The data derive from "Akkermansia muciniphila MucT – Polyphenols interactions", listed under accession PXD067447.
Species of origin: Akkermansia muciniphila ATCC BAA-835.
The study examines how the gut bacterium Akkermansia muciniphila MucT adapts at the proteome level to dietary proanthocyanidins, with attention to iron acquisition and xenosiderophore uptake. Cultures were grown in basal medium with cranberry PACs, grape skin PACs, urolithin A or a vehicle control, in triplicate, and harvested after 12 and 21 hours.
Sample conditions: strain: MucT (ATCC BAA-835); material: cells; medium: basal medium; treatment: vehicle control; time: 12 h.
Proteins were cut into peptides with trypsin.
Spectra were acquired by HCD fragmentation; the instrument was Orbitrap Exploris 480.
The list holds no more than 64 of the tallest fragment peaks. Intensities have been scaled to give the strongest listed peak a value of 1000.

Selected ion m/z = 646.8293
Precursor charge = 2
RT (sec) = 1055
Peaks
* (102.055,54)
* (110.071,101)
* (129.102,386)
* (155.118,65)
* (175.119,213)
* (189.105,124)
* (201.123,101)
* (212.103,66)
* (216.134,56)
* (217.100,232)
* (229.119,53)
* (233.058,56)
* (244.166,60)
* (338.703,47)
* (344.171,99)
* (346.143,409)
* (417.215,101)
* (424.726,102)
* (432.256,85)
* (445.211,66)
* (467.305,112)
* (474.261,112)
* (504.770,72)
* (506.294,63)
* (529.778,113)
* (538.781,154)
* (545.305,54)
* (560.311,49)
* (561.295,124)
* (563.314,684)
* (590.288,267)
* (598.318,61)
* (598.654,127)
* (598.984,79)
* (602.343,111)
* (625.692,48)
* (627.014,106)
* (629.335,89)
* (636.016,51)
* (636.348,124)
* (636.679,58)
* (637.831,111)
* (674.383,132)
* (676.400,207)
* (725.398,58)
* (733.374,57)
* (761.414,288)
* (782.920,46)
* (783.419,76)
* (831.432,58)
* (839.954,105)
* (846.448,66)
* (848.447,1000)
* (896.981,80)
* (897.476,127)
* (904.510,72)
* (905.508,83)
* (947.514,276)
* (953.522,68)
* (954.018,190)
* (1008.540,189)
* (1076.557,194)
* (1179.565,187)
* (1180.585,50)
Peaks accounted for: 848.45 -> y7, 346.14 -> b3, 761.41 -> y6, 947.51 -> y8, 590.29 -> y10^2+, 217.10 -> b2, 175.12 -> y1, 1076.56 -> y9, 1179.57 -> y10, 538.78 -> y9^2+, 674.38 -> y5, 189.11 -> a2, 561.30 -> y4, 529.78 -> y9-H2O^2+, 474.26 -> y8^2+, 424.73 -> y7^2+, 201.12 -> internal-SL, 417.22 -> a4, 432.26 -> y3, 445.21 -> b4, 233.06 -> internal-CE, 102.06 -> immonium E, 229.12 -> internal-EV
Best match: LCEVSSLEKER
Confidence: 0.99
Chemical formula: C53H93N15O20S
Precursor mass error: -0.1 ppm
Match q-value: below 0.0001
Species: Akkermansia muciniphila
Residues whose order the peaks leave open: K9-E10